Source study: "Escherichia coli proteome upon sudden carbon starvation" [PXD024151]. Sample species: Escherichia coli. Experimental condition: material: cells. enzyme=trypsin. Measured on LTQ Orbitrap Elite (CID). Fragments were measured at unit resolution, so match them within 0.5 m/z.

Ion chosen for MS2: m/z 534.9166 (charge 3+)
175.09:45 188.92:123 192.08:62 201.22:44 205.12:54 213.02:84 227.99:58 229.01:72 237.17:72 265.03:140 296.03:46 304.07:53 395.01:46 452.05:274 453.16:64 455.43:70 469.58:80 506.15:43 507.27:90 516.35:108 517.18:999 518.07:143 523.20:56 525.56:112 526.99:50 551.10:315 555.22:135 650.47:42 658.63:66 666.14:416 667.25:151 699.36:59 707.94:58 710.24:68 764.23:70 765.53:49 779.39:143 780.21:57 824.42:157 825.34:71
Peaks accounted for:
ion	m/z
y1	175.09
y3++	188.92
y9++	526.99
b3	227.99
b5	551.10
b9++	507.27
Interpretation: AGVC[+57.0215]YSM[+15.9949]LDTINSR - strong, 90%
Modifications: carbamidomethylation on C4 and oxidation on M7
Monoisotopic mass: 1601.7178 Da
Precursor error: +6.4 ppm
Matched intensity: 14%
Species: Escherichia coli
Observed mass: 1601.728 Da
Stretches of unproven order: A1-V3, C4-Y5, S6-D9, T10-I11, N12-S13